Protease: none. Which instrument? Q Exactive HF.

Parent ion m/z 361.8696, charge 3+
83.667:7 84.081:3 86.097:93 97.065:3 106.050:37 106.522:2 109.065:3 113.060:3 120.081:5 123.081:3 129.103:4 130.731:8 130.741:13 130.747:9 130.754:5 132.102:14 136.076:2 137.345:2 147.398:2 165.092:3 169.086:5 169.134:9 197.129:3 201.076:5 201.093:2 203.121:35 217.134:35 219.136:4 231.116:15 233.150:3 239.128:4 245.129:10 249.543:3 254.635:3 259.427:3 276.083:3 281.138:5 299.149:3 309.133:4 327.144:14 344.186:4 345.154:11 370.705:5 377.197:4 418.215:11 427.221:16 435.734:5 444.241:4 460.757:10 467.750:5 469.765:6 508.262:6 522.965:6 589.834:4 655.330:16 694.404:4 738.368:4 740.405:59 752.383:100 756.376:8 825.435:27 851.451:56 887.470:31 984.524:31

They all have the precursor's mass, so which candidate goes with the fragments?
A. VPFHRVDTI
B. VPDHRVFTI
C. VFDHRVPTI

Select A (VPFHRVDTI). Number of matched b and y ions: 9 for A, 7 for B and 5 for C.

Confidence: 99%
Fragment assignments:
* 86.097 = imm(L/I)
* 120.081 = imm(F)
* 132.102 = y1
* 169.134 = a2
* 197.129 = b2
* 233.150 = y2
* 370.705 = y6²⁺
* 435.734 = y7-NH3²⁺
* 444.241 = y7²⁺
* 467.750 = b8-H2O²⁺
* 508.262 = int HRVD
* 740.405 = y6
* 752.383 = int PFHRVD
* 851.451 = b7
* 887.470 = y7
* 984.524 = y8